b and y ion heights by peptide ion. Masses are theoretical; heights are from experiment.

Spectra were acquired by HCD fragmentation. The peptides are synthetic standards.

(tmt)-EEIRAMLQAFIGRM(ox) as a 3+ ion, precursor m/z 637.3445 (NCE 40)
166.053	17	y1
359.213	35	b1
379.176	6	y3
379.224	38	b4 2+
414.742	7	b5 2+
480.263	12	b6 2+
488.255	87	b2
536.805	17	b7 2+
600.834	77	b8 2+
601.339	100	b3
636.353	94	b9 2+
709.887	83	b10 2+
711.889	6	y12 2+
766.429	26	b11 2+
794.940	29	b12 2+
838.424	7	y7
1072.602	6	b7
1271.698	6	b9

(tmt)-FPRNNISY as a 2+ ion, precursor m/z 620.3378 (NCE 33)
182.081	38	y1
269.113	71	y2
372.721	19	b4 2+
377.239	100	b1
429.743	70	b5 2+
474.291	4	b2
486.285	58	b6 2+
529.801	96	b7 2+
630.393	7	b3
744.435	5	b4
858.478	9	b5
863.437	89	y7
971.562	8	b6
1058.594	5	b7

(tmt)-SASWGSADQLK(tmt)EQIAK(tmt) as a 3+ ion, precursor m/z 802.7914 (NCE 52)
317.202	100	b1
376.276	48	y1
388.239	69	b2
447.313	18	y2
475.271	75	b3
560.397	9	y3
661.351	16	b4
688.456	2	y4
718.372	24	b5
805.404	14	b6
817.498	4	y5
876.441	4	b7
991.468	24	b8
1119.527	6	b9
1232.611	1	b10

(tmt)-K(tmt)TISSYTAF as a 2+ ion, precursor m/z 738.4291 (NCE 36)
166.086	15	y1
237.123	11	y2
444.800	30	b4 2+
488.316	83	b5 2+
569.847	74	b6 2+
587.428	11	b1
620.371	100	b7 2+
655.890	25	b8 2+
688.476	8	b2
801.560	8	b3
888.592	12	b4
975.624	21	b5
1138.687	15	b6
1239.735	7	b7
1310.772	2	b8

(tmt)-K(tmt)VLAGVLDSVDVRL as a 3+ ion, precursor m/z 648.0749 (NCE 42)
288.203	5	y2
294.218	20	b1 2+
343.752	29	b2 2+
387.271	100	y3
400.294	33	b3 2+
435.812	21	b4 2+
464.323	59	b5 2+
502.298	2	y4
513.857	30	b6 2+
570.399	10	b7 2+
587.428	9	b1
627.913	34	b8 2+
671.429	10	b9 2+
686.497	6	b2
688.399	16	y6
778.477	10	b11 2+
799.581	4	b3
803.426	7	y7
870.618	4	b4
916.510	4	y8
927.639	7	b5
1026.708	3	b6
1072.600	4	y10
1143.637	6	y11
1256.721	2	y12
1355.789	1	y13

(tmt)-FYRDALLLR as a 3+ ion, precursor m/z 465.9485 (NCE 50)
175.119	100	y1
288.203	13	y2
348.705	8	b3 2+
377.239	48	b1
401.287	15	y3
406.219	60	b4 2+
441.737	8	b5 2+
498.279	1	b6 2+
514.371	6	y4
540.302	17	b2
585.408	16	y5
811.430	11	b4
882.467	2	b5

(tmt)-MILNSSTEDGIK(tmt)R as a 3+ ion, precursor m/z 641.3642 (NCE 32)
175.119	18	y1
266.692	1	y2 2+
351.745	100	y4 2+
361.211	13	b1
409.258	15	y5 2+
473.780	1	y6 2+
474.295	14	b2
524.303	2	y7 2+
532.377	1	y2
567.819	3	y8 2+
587.379	9	b3
611.335	4	y9 2+
668.357	7	y10 2+
701.422	8	b4
702.482	7	y4
724.899	15	y11 2+
781.441	18	y12 2+
788.454	6	b5
817.509	2	y5
874.487	14	b12 2+
875.486	16	b6
976.534	3	b7
1047.600	2	y7
1105.576	4	b8
1134.632	2	y8
1220.603	24	b9
1277.625	2	b10
1335.707	4	y10

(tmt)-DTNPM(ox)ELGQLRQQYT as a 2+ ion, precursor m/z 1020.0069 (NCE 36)
283.129	3	y2
345.197	83	b1
446.245	31	b2
560.288	100	b3
657.341	10	b4
695.347	14	y5
740.367	17	y12 2+
750.888	3	b11 2+
804.376	7	b5
808.431	7	y6
878.946	7	b13 2+
933.419	10	b6
936.490	10	y7
960.478	7	b14 2+
993.511	31	y8
1046.503	10	b7
1103.524	3	b8
1106.595	38	y9
1231.583	7	b9
1235.638	21	y10
1479.726	7	y12
1694.817	7	y14

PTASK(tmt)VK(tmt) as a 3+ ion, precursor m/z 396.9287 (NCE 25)
199.108	12	b2
270.145	1	b3
357.177	1	b4
357.721	6	b5 2+
376.276	17	y1
407.255	2	b6 2+
416.805	6	y3 2+
460.321	25	y4 2+
475.344	9	y2
495.839	100	y5 2+
546.363	93	y6 2+

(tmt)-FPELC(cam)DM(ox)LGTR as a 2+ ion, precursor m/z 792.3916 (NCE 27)
175.119	8	y1
333.188	3	y3
377.239	100	b1
446.272	3	y4
474.291	1	b2
593.308	25	y5
603.334	10	b3
604.276	9	y10 2+
716.418	6	b4
868.365	2	y7
876.449	3	b5
981.449	6	y8
991.476	28	b6
1138.511	2	b7
1207.545	35	y10
1251.595	2	b8
1409.664	2	b10

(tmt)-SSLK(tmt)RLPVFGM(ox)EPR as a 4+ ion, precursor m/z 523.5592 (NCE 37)
175.119	15	y1
272.172	100	y2
344.231	10	b5 3+
381.925	1	b6 3+
401.214	2	y3
404.234	2	b2
437.792	4	b4 2+
447.299	3	b8 3+
496.322	3	b9 3+
515.329	8	b10 3+
515.842	2	b5 2+
605.271	3	y5
607.355	21	b12 3+
752.340	3	y6
772.490	2	b10 2+

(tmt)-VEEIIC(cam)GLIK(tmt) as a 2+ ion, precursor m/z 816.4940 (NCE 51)
329.239	42	b1
376.276	26	y1
458.281	69	b2
489.360	9	y2
587.324	100	b3
602.444	2	y3
659.465	3	y4
700.408	25	b4
813.492	6	b5
819.496	2	y5
973.523	2	b6
1030.544	2	b7

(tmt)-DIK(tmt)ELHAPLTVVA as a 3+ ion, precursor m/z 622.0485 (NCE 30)
189.123	21	y2
472.794	12	b4 2+
529.337	15	b5 2+
597.866	47	b6 2+
599.376	6	y6
633.385	100	b7 2+
738.453	6	b9 2+
788.977	9	b10 2+
838.511	9	b11 2+